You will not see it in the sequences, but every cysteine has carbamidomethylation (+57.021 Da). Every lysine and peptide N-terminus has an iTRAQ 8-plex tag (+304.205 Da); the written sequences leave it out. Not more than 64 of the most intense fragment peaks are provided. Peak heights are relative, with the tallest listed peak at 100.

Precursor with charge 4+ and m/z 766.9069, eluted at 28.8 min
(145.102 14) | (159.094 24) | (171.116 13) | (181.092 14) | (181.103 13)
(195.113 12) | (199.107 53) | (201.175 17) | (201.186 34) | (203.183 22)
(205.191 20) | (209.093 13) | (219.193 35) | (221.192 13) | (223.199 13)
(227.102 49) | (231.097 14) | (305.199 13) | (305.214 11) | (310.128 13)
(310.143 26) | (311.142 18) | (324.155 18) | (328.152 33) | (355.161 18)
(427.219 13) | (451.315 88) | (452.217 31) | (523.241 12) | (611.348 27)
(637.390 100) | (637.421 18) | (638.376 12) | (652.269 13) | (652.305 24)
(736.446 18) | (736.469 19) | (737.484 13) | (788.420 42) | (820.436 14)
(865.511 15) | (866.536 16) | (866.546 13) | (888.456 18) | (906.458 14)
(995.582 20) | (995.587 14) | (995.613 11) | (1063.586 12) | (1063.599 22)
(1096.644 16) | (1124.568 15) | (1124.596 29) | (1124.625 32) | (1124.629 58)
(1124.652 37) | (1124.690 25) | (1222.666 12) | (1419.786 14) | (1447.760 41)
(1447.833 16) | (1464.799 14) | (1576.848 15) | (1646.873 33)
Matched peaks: 451.315 is y1 +K; 637.390 is y2 +W; 736.469 is y3 +V; 865.511 is y4 +E; 1063.599 is y6 +PT; 866.546 is b2 +KE; 995.587 is b3 +E; 1124.652 is b4 +E; 611.348 is b5++ +P; 1447.760 is b7 +PE; 788.420 is b8++ +Q; 1646.873 is b9 +A; 888.456 is b10++ +E; 1096.644 is a4; 1419.786 is a7; 324.155 is int EPP; 355.161 is int PEQ; 159.094 is imm. W
Best match: KEEEPPEQAEPEPTEVWK - confident, 99%
PTMs: only the fixed ones
Formula: C116[13C]21H214N31[15N]3O44
Calculated monoisotopic mass: 3063.6169 Da
Mass error: -6.0 ppm
Bonds covered: 13 of 17
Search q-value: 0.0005
Neutral mass: 3063.598 Da
Order not shown by the fragments: K1-E2, P6-E7, P11-E12, P13-T14

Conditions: Sample: Felis catus. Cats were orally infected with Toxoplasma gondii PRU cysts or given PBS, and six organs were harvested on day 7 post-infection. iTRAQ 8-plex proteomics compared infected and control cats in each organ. The sample: time: 7 days post-infection. Enzyme used for proteolysis: trypsin. Instrument = TripleTOF 5600.